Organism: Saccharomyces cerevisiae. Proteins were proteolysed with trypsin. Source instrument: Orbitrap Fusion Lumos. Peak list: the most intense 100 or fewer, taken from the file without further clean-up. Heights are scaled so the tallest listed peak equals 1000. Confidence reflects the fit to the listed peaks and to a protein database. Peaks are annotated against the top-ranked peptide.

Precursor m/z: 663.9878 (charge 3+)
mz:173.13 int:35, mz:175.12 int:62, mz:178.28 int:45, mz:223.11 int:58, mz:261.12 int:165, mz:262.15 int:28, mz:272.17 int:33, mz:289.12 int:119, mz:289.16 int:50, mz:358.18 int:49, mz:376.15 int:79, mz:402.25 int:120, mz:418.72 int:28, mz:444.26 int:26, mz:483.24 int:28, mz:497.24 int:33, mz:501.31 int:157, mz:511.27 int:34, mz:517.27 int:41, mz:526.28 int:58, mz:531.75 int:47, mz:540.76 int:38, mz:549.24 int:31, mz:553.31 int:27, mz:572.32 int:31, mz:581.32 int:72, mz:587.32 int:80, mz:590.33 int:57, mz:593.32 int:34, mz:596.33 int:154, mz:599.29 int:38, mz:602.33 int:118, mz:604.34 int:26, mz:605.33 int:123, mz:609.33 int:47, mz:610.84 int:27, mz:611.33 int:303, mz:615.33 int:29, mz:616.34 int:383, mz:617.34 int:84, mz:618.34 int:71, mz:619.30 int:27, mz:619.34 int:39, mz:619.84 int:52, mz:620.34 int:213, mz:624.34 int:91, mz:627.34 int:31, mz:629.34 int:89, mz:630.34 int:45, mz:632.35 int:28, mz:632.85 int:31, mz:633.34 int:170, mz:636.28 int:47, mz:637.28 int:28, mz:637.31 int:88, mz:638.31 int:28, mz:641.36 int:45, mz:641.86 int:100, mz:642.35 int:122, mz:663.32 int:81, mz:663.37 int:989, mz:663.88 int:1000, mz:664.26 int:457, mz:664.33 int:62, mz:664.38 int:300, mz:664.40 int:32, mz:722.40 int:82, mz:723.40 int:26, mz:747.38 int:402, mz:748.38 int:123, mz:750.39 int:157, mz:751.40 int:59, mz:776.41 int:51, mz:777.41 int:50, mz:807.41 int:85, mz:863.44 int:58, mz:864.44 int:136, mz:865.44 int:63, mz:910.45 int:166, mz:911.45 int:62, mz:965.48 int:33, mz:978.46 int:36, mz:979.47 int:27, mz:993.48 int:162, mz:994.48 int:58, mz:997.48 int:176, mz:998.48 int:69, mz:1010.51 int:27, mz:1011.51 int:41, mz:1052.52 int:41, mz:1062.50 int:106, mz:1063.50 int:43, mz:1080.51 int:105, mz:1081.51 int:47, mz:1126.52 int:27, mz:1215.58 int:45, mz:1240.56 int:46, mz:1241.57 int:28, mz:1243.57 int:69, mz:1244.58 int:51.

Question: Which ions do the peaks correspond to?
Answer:
mz,ion
175.12,y1
289.16,y2
402.25,y3
501.31,y4
616.34,y5
747.38,y6
910.45,y7
997.48,y8
1126.52,y9
1240.56,y11
483.24,b3
637.31,b5
750.39,b6
807.41,b7
864.44,b8
993.48,b9
497.24,b9^2
1080.51,b10
540.76,b10^2
1243.57,b11
619.30,b5-18
1062.50,b10-18
531.75,b10-18^2
722.40,a6
965.48,a9
1052.52,a10
1215.58,a11
261.12,int(YP)
617.34,y5 isotope
638.31,b5 isotope
723.40,a6 isotope
748.38,y6 isotope
751.40,b6 isotope
865.44,b8 isotope
911.45,y7 isotope
994.48,b9 isotope
998.48,y8 isotope
1063.50,b10-18 isotope
1081.51,b10 isotope
1241.57,y11 isotope
1244.58,b11 isotope

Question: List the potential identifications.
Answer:
- YRYPGIGGESYMDVINR | almost certain, 99%

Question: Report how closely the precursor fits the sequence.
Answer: Theoretical m/z 663.9878; mass error +0.1 ppm.